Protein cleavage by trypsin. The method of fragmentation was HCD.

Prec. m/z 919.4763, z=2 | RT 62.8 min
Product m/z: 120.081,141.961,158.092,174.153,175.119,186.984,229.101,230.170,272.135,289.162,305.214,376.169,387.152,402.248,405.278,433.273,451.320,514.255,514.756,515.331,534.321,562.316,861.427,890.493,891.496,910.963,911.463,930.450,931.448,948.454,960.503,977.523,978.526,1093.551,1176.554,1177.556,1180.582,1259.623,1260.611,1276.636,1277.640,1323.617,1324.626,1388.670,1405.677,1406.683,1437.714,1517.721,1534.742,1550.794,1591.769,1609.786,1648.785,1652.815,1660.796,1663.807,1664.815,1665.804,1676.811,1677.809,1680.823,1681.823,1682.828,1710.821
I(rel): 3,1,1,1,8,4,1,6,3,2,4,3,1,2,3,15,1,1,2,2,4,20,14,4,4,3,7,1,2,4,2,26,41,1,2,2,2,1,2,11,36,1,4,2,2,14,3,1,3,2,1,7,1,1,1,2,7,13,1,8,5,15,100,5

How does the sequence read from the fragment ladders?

The 2+ precursor ion, m/z 919.4763, has neutral mass 1836.938 Da.

Here is the y series, read from the C-terminus and starting from water plus a proton (19.018):
y1 175.119: +156.101 = R
y2 289.162: +114.043 = N
y3 402.248: +113.086 = L/I
y4 515.331: +113.083 = L/I
y ion 890.493: +375.162 = a stretch of undetermined residues
y ion 977.523: +87.030 = S
y ion 1276.636: +299.113 = a stretch of undetermined residues
y ion 1405.677: +129.041 = E
What remains between the final y ion and the whole peptide (MH+)? 432.27 = Q with the terminal +304.21

From the N-terminus, the b series, with one proton (1.007) as its origin:
b1 433.273: +432.266 = Q with the terminal +304.21
b2 562.316: +129.043 = E
b ion 861.427: +299.111 = a stretch of undetermined residues
b ion 948.454: +87.027 = S
b ion 1176.554: +228.100 = a mass that would fit D + L/I, or E + V, or M + P, or N + N
b ion 1323.617: +147.063 = F

That gives (tmtpro)-QE(299.111 Da)S(228.100 Da)FLLNR; these steps do not settle the rest. Leu and Ile weigh the same, so both are written L.

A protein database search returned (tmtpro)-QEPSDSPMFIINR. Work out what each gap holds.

299.111: PSD, 299.112 by calculation
228.100: PM, 228.093 by calculation
The whole peptide comes to 1836.936 Da, against 1836.938 measured.

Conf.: 99%
Fragment matches:
- immonium F, 120.081
- y1-NH3, 158.092
- y1, 175.119
- y2-NH3, 272.135
- y2, 289.162
- whole tag, 305.214
- internal-PMF, 376.169
- internal-PSDS, 387.152
- y3, 402.248
- a1, 405.278
- b1, 433.273
- y4, 515.331
- a2, 534.321
- b2, 562.316
- b5, 861.427
- y7, 890.493
- p-NH3++, 910.963
- p-NH3++ iso1, 911.463
- b6-H2O, 930.450
- b6, 948.454
- y8-NH3, 960.503
- y8, 977.523
- b8, 1176.554
- b8 iso1, 1177.556
- y11, 1276.636
- b9, 1323.617
- y12, 1405.677